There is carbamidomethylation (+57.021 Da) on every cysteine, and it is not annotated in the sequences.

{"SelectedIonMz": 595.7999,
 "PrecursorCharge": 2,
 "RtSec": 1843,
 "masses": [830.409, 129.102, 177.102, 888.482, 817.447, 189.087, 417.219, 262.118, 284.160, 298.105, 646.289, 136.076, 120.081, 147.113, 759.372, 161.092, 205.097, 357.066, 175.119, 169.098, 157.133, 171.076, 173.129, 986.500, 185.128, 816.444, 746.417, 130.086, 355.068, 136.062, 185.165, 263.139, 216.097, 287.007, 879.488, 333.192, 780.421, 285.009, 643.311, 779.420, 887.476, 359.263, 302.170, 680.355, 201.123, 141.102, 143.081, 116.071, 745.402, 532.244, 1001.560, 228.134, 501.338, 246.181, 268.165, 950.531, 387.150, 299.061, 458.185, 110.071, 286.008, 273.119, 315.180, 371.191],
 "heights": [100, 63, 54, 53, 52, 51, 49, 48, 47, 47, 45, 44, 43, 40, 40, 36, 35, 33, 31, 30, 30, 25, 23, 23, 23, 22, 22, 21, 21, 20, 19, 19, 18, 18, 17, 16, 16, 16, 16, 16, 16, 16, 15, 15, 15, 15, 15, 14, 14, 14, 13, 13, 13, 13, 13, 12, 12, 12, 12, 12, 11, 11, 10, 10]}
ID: GFGVALNDAGNR
Estimated confidence: near certain, 99%
Modifications: none
Calculated mass: 1189.5840 Da
Mass error: +1.1 ppm
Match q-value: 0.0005
Measured neutral mass: 1189.585 Da
Residues whose order the peaks leave open: G1-F2, A9-N11
Peaks accounted for: [(830.409, "y8"), (177.102, "a2"), (417.219, "y4"), (262.118, "b3"), (646.289, "y6"), (120.081, "imm F"), (759.372, "y7"), (205.097, "b2"), (175.119, "y1"), (986.500, "y10"), (532.244, "y5"), (228.134, "int(GVA)")]

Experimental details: The sample was digested using trypsin. The instrument in this experiment was Q Exactive; ions were fragmented by HCD.